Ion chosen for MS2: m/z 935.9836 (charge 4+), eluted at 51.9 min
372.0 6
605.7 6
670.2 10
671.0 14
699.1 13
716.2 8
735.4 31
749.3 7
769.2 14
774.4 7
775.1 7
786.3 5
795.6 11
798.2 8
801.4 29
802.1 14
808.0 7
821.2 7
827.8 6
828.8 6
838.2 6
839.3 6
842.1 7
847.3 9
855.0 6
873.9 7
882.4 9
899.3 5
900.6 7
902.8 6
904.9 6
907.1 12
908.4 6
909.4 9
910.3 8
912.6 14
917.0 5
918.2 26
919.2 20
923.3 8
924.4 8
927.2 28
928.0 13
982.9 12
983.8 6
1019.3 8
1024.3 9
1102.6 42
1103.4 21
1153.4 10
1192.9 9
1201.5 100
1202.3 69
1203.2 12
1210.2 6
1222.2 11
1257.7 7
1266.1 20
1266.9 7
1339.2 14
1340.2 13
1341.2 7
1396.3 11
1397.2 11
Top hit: [+42.0106]-AEESKKPEVAVEPTPAAAAEVVVPEAEKPAETPAEK - 90%
PTMs: acetylation on the N-terminus
Formula: C164H266N40O59
Precursor error: +0.2 ppm
Matched intensity: 32%
Bonds covered: 8 of 35
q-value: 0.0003
Measured neutral mass: 3739.905 Da
Ion assignments:
1201.5: y24++
1102.6: y22++
735.4: y22+++
1266.1: y25++
769.2: y23+++ or b14++
699.1: y13++
982.9: y19++
1153.4: y23++ or y11-NH3
798.2: y15++
923.3: b8-H2O
1210.2: y35+++
372.0: b3

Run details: Enzymatic digestion was performed using trypsin. Fragmentation was done with CID. Fragment tolerance: 0.5 m/z.